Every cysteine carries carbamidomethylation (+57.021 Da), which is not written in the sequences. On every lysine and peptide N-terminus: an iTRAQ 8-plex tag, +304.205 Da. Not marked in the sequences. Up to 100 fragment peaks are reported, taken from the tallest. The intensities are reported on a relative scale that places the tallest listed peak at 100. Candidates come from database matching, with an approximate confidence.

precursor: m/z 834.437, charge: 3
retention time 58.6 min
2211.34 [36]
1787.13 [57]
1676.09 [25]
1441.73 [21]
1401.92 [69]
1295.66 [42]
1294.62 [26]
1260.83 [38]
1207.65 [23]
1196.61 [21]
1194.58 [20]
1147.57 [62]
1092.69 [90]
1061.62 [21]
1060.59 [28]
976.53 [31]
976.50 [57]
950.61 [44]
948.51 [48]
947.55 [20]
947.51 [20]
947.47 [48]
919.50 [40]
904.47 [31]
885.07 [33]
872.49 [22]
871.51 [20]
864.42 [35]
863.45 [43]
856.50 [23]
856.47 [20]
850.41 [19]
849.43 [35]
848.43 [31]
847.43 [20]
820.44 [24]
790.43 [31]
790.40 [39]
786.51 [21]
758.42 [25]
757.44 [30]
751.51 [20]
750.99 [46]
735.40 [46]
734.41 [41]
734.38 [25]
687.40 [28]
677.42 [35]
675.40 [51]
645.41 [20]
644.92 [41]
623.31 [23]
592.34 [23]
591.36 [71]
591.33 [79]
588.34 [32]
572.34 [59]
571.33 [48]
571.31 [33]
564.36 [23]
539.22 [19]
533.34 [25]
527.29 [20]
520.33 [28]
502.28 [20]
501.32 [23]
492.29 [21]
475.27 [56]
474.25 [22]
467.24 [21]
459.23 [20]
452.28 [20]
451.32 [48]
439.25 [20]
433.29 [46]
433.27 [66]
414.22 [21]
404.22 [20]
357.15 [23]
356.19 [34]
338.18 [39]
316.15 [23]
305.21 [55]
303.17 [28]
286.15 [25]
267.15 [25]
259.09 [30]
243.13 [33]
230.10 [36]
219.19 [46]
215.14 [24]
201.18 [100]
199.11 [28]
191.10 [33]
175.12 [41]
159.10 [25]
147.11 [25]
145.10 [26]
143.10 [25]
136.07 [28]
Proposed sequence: QSAPCVLFFDELDSIATQR
Match confidence: 99%
Molecular formula: C103[13C]7H173N28[15N]O35S | Calculated monoisotopic mass: 2500.2575 Da | Bonds covered: 13 of 18 | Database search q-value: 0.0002
Explained peaks: y1 (175.12), y2-NH3 (286.15), y2 (303.17), tag ion (305.21), y3 (404.22), b1 (433.27), y4 (475.27), b2-H2O (502.28), y5-NH3 (571.33), y5 (588.34), b3 (591.33), y7 (790.40), b5 (848.43), y16-NH3 2+ (947.47), b6 (947.51), b7 (1060.59), y10 (1147.57), b8 (1207.65), y11 (1294.62)

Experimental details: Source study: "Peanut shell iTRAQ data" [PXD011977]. organism=Arachis hypogaea. The proteins had been digested by trypsin. Instrument = TripleTOF 5600.